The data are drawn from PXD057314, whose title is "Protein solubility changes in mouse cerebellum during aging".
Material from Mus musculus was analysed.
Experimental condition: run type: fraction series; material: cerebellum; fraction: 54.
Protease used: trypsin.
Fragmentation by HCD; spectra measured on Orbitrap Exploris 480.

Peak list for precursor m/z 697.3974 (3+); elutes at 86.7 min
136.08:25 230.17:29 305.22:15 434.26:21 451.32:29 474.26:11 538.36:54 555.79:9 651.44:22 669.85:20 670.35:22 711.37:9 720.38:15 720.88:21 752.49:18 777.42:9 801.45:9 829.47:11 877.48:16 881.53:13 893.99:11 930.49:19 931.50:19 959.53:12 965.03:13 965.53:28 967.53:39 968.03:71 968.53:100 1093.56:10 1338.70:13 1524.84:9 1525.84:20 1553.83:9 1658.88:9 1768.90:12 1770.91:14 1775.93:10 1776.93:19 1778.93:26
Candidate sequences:
- [TMTpro]-EIRDEYVETLSK[TMTpro] (confidence 0.99)
Mods: a TMTpro tag on the N-terminus and a TMTpro tag on K12
Formula: C80[13C]14H154N18[15N]4O30
Theoretical neutral mass: 2089.1552 Da
Error: +7.2 ppm
Share of listed intensity explained: 45%
Cleavages seen: 8 of 11
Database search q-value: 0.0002
Species: Mus musculus
Neutral mass: 2089.170 Da
Order not shown by the fragments: I2-E5
What each peak is:
- 451.32: y1
- 538.36: y2
- 651.44: y3
- 752.49: y4
- 881.53: y5
- 434.26: b1
- 474.26: b5++
- 555.79: b6++
- 1338.70: b8
- 669.85: b8++
- 720.38: b9++
- 1525.84: y10-H2O
- 801.45: b4-NH3
- 930.49: b5-NH3
- 1093.56: b6-NH3
- 711.37: b9-H2O++
- 136.08: Y immonium
- 305.22: tag ion
- 670.35: b8++ 13C
- 720.88: b9++ 13C